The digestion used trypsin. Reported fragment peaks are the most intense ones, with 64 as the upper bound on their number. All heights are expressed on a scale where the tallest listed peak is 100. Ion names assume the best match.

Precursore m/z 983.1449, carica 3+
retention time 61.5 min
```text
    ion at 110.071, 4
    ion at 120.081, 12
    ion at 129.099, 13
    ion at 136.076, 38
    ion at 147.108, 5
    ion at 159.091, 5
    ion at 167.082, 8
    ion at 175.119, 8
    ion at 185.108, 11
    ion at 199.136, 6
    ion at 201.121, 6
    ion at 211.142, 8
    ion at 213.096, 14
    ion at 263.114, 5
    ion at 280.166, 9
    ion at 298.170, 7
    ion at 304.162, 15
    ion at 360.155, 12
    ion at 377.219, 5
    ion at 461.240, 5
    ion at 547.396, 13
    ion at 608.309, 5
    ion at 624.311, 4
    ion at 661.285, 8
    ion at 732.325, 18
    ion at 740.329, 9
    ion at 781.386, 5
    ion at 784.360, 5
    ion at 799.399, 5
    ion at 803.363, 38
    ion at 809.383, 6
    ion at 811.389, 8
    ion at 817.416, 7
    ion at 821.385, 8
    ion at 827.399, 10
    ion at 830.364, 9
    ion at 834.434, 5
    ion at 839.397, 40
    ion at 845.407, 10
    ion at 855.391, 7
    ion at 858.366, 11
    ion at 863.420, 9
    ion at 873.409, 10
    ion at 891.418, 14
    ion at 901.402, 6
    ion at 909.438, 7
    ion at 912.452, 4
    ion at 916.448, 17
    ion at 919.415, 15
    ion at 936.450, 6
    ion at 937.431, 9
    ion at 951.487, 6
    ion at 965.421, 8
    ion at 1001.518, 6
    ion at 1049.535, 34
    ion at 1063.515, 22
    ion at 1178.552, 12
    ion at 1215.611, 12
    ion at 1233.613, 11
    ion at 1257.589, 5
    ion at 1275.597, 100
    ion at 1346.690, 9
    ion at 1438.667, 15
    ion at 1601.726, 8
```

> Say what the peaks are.
175.119 y1+, 304.162 y2+, 661.285 y5+, 732.325 y6+, 803.363 y7+, 916.448 y8+, 1063.515 y9+, 1178.552 y10+, 1275.597 y11+, 1438.667 y12+, 1601.726 y13+, 740.329 b6+, 839.397 b7+, 936.450 b8+, 1049.535 b9+, 1233.613 b11+, 1257.589 y11-H2O+, 821.385 b7-H2O+, 919.415 b8-NH3+, 1215.611 b11-H2O+, 608.309 b11-H2O++, 201.121 internal-SI, 211.142 internal-PL, 360.155 internal-PDF, 461.240 internal-TYVP, 120.081 imm. F, 136.076 imm. Y

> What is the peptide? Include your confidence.
KEMSTYVPLPSIYYPDFIAANQDER (confidence 0.99)

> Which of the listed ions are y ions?
y1, y2, y5, y6, y7, y8, y9, y10, y11, y12 and y13.